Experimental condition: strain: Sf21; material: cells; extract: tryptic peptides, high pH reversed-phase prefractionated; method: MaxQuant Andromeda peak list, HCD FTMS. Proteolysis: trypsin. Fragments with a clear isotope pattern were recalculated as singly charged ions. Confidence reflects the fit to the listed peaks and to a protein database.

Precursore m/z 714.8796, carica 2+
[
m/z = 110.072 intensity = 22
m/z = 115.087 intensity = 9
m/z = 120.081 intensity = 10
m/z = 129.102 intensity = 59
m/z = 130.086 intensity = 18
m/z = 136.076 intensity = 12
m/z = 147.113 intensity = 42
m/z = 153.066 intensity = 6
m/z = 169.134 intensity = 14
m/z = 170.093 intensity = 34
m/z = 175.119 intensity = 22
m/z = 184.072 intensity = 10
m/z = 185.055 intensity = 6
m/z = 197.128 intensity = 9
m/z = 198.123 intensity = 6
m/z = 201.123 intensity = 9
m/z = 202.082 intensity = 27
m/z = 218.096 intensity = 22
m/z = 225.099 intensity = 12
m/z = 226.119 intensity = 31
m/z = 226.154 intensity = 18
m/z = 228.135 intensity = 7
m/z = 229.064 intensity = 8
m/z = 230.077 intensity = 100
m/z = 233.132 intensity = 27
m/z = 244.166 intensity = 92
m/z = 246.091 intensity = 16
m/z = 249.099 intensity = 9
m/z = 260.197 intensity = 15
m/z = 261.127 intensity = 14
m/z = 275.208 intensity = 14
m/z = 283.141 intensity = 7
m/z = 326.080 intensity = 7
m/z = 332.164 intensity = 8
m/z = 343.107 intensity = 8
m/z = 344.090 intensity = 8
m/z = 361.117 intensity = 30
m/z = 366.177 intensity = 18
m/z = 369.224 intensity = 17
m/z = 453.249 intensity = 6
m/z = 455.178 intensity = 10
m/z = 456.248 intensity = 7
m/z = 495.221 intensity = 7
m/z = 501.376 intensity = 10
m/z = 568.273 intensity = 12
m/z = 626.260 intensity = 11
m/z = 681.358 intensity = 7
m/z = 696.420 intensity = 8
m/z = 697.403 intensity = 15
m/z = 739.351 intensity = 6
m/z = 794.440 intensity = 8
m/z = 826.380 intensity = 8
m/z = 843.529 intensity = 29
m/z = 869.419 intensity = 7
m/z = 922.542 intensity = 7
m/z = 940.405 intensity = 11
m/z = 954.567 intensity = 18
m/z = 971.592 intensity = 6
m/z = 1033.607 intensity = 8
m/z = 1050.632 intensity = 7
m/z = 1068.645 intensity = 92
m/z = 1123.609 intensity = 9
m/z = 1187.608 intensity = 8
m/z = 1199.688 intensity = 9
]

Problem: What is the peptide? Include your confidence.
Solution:
- NDMPQGGIDLLKK	confident, 99%

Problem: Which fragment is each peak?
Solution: 147.113 is y1; 275.208 is y2; 501.376 is y4; 843.529 is y8; 971.592 is y9; 1068.645 is y10; 1199.688 is y11; 230.077 is b2; 361.117 is b3; 129.102 is y1-H2O; 130.086 is y1-NH3; 954.567 is y9-NH3; 1050.632 is y10-H2O; 343.107 is b3-H2O; 344.090 is b3-NH3; 202.082 is a2; 228.135 is int(GGI); 283.141 is int(PQG); 453.249 is int(PQGGI); 568.273 is int(PQGGID)

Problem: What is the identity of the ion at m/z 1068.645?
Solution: Assignment for m/z 1068.645: y10, i.e. the last 10 residues (PQGGIDLLKK), charge 1+.

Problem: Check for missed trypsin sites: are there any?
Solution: n = 1; after K12.

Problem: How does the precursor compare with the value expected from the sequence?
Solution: The calculated m/z equals 714.8794; accordingly, the error equals +0.3 ppm.